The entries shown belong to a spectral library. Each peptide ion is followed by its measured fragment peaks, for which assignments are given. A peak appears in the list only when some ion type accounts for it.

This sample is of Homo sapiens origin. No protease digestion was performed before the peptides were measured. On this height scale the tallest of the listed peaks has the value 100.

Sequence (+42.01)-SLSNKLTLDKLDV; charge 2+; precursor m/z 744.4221
225.124 (71) = b2-H2O
243.134 (31) = b2
312.155 (19) = b3-H2O
330.165 (25) = b3
474.293 (20) = y4
589.318 (18) = y5
667.377 (19) = b6-H2O
786.436 (15) = b7
803.449 (24) = y7
916.535 (23) = y8
1014.538 (31) = b9
1237.709 (55) = b11-H2O
1245.703 (21) = y11
1255.726 (61) = b11
1487.840 (100) = parent
Posterior probability: 99%

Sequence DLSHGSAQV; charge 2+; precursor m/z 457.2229
110.072 (22) = immonium H
118.086 (46) = y1
195.088 (7) = int. HG
197.103 (5) = int. SH-CO
200.103 (4) = int. AQ
201.123 (70) = a2
211.108 (4) = b2-H2O
225.098 (21) = int. SH
228.134 (20) = y2-H2O
229.118 (58) = b2
264.108 (5) = int. SHG-H2O
282.119 (15) = int. SHG
300.155 (3) = y3-NH3
325.647 (4) = b7-H2O^2
353.156 (7) = int. HGSA
369.151 (10) = int. SHGS
390.172 (3) = b8-NH3^2
425.214 (9) = a4
435.197 (10) = b4-H2O
453.209 (17) = b4
482.237 (3) = a5
492.221 (3) = b5-H2O
510.231 (27) = b5
569.269 (4) = a6
579.253 (45) = b6-H2O
597.262 (64) = b6
640.304 (38) = a7
650.289 (75) = b7-H2O
668.301 (100) = b7
685.327 (52) = y7
779.335 (4) = b8-NH3
796.357 (34) = b8
Posterior probability: 99%

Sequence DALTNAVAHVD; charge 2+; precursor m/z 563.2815
110.072 (96) = immonium H
159.076 (74) = a2
187.071 (100) = b2
233.113 (11) = y2
287.135 (13) = int. TNA
300.155 (28) = b3
308.172 (48) = int. VAH
370.172 (88) = y3
379.209 (11) = int. AVAH
441.210 (52) = y4
540.279 (39) = y5
611.314 (44) = y6
725.357 (56) = y7
826.408 (82) = y8
Posterior probability: 99%

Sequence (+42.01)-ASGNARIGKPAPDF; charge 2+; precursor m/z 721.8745
120.081 (2) = immonium F
141.103 (2) = int. PA-CO
169.097 (4) = int. PA
185.093 (4) = int. PD-CO
186.124 (2) = int. GK
213.087 (23) = int. PD
240.098 (2) = b3-H2O
259.104 (2) = int. SGN
281.113 (5) = y2
360.156 (1) = y3-H2O
378.166 (54) = y3
381.177 (3) = int. PAPD
443.191 (2) = b5
449.203 (3) = y4
546.256 (10) = y5
599.289 (4) = b6
684.378 (1) = a7
712.374 (3) = b7
731.377 (2) = y7
769.395 (4) = b8
897.491 (49) = b9
994.545 (11) = b10
1037.587 (30) = a11
1065.580 (57) = b11
1277.660 (21) = b13
1329.693 (7) = y13
1442.741 (100) = parent
Posterior probability: 99%